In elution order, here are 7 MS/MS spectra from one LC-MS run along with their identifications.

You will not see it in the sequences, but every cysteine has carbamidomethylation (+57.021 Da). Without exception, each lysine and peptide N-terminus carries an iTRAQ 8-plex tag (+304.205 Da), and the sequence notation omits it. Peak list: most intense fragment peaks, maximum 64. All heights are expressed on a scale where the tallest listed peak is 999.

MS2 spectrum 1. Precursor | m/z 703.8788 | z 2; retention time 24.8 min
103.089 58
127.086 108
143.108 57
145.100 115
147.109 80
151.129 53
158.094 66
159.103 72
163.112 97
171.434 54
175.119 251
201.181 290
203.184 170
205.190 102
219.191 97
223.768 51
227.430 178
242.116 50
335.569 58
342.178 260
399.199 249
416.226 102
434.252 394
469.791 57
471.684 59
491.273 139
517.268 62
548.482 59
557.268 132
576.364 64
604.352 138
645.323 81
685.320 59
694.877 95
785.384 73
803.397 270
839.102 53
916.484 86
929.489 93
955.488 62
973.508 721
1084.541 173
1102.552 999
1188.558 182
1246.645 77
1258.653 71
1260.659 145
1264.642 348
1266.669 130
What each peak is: 175.119 -> y1 +R; 416.226 -> y4 +GPS; 517.268 -> y5 +T; 645.323 -> y7 +AG; 803.397 -> y9 +TG; 916.484 -> y10 +L; 973.508 -> y11 +G; 434.252 -> b1 +E; 491.273 -> b2 +G; 604.352 -> b3 +L; 158.094 -> y1-NH3; 342.178 -> y3-NH3; 399.199 -> y4-NH3; 557.268 -> y6-NH3; 685.320 -> y8-NH3; 785.384 -> y9-H2O; 955.488 -> y11-H2O; 576.364 -> a3; 694.877 -> prec-H2O++
Candidate: EGLTGAGTGPSR
ID confidence: 99%
Other candidates: n/a
Molecular formula: C51[13C]7H99N18[15N]O21 | Theoretical neutral mass: 1405.7468 Da | Order not fixed by the main ion series: T4-G5, A6-G7, G9-S11

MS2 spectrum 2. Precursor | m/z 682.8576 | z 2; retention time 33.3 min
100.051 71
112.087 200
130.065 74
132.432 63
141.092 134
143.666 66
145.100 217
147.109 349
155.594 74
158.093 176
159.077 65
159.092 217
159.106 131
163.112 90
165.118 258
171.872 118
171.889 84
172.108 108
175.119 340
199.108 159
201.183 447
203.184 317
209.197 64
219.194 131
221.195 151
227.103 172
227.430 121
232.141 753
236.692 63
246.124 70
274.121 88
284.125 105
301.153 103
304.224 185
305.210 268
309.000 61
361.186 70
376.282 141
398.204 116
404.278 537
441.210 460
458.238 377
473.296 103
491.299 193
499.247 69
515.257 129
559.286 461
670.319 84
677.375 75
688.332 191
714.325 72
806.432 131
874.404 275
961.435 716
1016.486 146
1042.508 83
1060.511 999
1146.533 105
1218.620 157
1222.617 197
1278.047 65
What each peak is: 175.119 -> y1 +R; 232.141 -> y2 +G; 361.186 -> y3 +E; 458.238 -> y4 +P; 559.286 -> y5 +T; 688.332 -> y6 +E; 874.404 -> y7 +W; 961.435 -> y8 +S; 404.278 -> b1 +V; 806.432 -> b4 +SWE; 158.093 -> y1-NH3; 441.210 -> y4-NH3; 670.319 -> y6-H2O; 473.296 -> b2-H2O; 376.282 -> a1; 199.108 -> internal-TP; 227.103 -> internal-PE; 246.124 -> internal-SW-CO; 274.121 -> internal-SW; 284.125 -> internal-PEG; 112.087 -> Imm-R-NH3; 159.092 -> Imm-W
Candidate: VSWETPEGR
ID confidence: 99%
Other candidates: n/a
Molecular formula: C53[13C]7H93N16[15N]O19 | Theoretical neutral mass: 1363.7039 Da | Order not fixed by the main ion series: none

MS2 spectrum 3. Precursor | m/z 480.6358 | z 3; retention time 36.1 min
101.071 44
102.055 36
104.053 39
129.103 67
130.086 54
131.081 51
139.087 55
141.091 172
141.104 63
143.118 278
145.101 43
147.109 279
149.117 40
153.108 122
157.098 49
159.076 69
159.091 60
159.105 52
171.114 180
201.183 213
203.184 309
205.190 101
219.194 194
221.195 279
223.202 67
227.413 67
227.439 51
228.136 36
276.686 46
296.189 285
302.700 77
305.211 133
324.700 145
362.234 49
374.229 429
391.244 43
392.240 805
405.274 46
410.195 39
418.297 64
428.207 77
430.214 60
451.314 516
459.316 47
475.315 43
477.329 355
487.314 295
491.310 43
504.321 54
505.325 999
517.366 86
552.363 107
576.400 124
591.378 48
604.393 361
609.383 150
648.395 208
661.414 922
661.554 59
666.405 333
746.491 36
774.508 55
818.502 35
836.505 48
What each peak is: 451.314 -> y1 +K; 552.363 -> y2 +T; 276.686 -> y2++; 609.383 -> y3 +G; 666.405 -> y4 +G; 836.505 -> y6 +GL; 392.240 -> b1 +S; 505.325 -> b2 +L; 604.393 -> b3 +V; 661.414 -> b4 +G; 591.378 -> y3-H2O; 296.189 -> y3-H2O++; 648.395 -> y4-H2O; 324.700 -> y4-H2O++; 818.502 -> y6-H2O; 487.314 -> b2-H2O; 477.329 -> a2; 576.400 -> a3; 129.103 -> internal-VG-CO; 131.081 -> internal-GT-CO; 157.098 -> internal-VG; 159.076 -> internal-GT; 305.211 -> cleaved tag
Candidate: SLVGLGGTK
ID confidence: 99%
Other candidates: n/a
Molecular formula: C50[13C]14H114N16[15N]2O18 | Theoretical neutral mass: 1438.8969 Da | Order not fixed by the main ion series: none

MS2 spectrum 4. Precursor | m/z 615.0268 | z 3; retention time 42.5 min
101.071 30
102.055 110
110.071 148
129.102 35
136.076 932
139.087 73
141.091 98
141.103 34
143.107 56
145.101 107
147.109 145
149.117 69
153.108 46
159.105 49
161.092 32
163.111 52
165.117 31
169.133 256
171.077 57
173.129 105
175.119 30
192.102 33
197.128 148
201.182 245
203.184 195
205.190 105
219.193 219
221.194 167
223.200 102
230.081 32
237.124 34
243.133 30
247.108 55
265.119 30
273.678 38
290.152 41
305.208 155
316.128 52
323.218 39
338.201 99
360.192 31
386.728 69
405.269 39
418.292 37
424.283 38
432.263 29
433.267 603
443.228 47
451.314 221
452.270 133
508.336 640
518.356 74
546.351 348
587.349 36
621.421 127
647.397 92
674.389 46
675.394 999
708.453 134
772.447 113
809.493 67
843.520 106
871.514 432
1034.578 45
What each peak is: 451.314 -> y1 +K; 508.336 -> y2 +G; 621.421 -> y3 +L; 708.453 -> y4 +S; 809.493 -> y5 +T; 433.267 -> b1 +Q; 546.351 -> b2 +L; 675.394 -> b3 +E; 772.447 -> b4 +P; 871.514 -> b5 +V; 1034.578 -> b6 +Y; 405.269 -> a1; 518.356 -> a2; 647.397 -> a3; 843.520 -> a5; 169.133 -> internal-PV-CO; 197.128 -> internal-PV; 237.124 -> internal-YT-CO; 243.133 -> internal-LE; 247.108 -> internal-YT-H2O; 265.119 -> internal-YT; 360.192 -> internal-PVY; 101.071 -> Imm-Q; 102.055 -> Imm-E; 136.076 -> Imm-Y; 305.208 -> cleaved tag
Candidate: QLEPVYTSLGK
ID confidence: 99%
Other candidates: n/a
Molecular formula: C70[13C]14H139N19[15N]2O24 | Theoretical neutral mass: 1842.0712 Da | Order not fixed by the main ion series: none

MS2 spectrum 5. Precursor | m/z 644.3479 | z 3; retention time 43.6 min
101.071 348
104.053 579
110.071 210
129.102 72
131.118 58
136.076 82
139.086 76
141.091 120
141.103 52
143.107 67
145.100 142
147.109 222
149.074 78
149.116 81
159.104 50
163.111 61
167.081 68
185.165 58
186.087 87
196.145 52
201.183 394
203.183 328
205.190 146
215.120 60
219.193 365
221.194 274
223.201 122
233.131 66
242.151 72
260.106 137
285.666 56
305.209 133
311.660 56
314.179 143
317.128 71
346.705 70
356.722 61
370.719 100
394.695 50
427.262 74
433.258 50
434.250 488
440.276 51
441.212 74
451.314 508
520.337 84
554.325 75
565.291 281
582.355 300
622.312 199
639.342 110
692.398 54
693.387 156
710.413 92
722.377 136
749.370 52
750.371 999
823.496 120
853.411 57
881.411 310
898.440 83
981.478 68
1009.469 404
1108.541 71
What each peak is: 451.314 -> y1 +K; 582.355 -> y2 +M; 710.413 -> y3 +Q; 823.496 -> y4 +L; 434.250 -> b1 +E; 565.291 -> b2 +M; 622.312 -> b3 +G; 750.371 -> b4 +Q; 881.411 -> b5 +M; 1009.469 -> b6 +Q; 1108.541 -> b7 +V; 692.398 -> y3-H2O; 693.387 -> y3-NH3; 722.377 -> a4; 853.411 -> a5; 981.478 -> a6; 186.087 -> internal-GQ; 242.151 -> internal-LQ; 260.106 -> internal-QM; 317.128 -> internal-MGQ; 101.071 -> Imm-Q; 104.053 -> Imm-M; 305.209 -> cleaved tag
Candidate: EMGQMQVLQMK
ID confidence: 99%
Other candidates: n/a
Molecular formula: C68[13C]14H143N21[15N]2O23S3 | Theoretical neutral mass: 1930.0300 Da | Order not fixed by the main ion series: none

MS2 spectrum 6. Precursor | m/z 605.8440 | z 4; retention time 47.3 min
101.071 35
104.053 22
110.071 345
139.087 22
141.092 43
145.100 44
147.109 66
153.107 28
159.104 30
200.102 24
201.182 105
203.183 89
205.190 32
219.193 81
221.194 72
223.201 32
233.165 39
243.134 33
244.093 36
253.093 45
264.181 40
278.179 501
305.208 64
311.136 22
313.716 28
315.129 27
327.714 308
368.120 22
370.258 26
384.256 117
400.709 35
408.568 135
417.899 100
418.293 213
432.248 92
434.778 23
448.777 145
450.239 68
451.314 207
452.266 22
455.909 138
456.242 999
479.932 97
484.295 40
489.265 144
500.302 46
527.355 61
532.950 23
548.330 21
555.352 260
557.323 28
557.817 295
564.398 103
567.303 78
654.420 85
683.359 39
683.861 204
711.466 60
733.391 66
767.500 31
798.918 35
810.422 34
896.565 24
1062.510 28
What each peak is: 451.314 -> y1 +K; 564.398 -> y2 +L; 711.466 -> y3 +F; 567.303 -> b2 +FD; 500.302 -> b3++ +K; 557.817 -> b4++ +D; 417.899 -> b5+++ +H; 683.861 -> b6++ +D; 456.242 -> b6+++; 733.391 -> b7++ +V; 489.265 -> b7+++; 798.918 -> b8++ +M; 532.950 -> b8+++; 253.093 -> internal-DH; 368.120 -> internal-DHD; 548.330 -> internal-DK; 104.053 -> Imm-M; 110.071 -> Imm-H; 305.208 -> cleaved tag
Candidate: FDKDHDVMLFLK
ID confidence: 99%
Other candidates: n/a
Molecular formula: C91[13C]21H178N25[15N]3O28S | Theoretical neutral mass: 2419.3702 Da | Order not fixed by the main ion series: F1-D2

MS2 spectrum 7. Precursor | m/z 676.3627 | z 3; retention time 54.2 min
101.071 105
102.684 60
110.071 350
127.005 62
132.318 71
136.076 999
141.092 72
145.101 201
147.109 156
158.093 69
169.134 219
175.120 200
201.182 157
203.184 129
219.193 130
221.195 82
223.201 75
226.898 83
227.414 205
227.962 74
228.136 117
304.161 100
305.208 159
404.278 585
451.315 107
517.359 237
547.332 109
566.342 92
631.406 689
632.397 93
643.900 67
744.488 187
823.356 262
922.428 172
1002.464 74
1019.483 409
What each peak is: 175.120 -> y1 +R; 304.161 -> y2 +E; 823.356 -> y6; 922.428 -> y7 +V; 1019.483 -> y8 +P; 404.278 -> b1 +V; 517.359 -> b2 +L; 631.406 -> b3 +N; 744.488 -> b4 +L; 158.093 -> y1-NH3; 1002.464 -> y8-NH3; 136.076 -> Imm-Y
Candidate: VLNLYTPVNEFEER
ID confidence: 99%
Other candidates: n/a
Molecular formula: C85[13C]7H143N22[15N]O28 | Theoretical neutral mass: 2026.0678 Da | Order not fixed by the main ion series: Y5-T6, N9-E12

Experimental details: Derived from Capra hircus. The sample: strain: Anhui white goat; material: ovary; itraq mix: prepubertal and pubertal ovaries. Protein digestion was performed with trypsin. Note that the instrument was Q Exactive HF.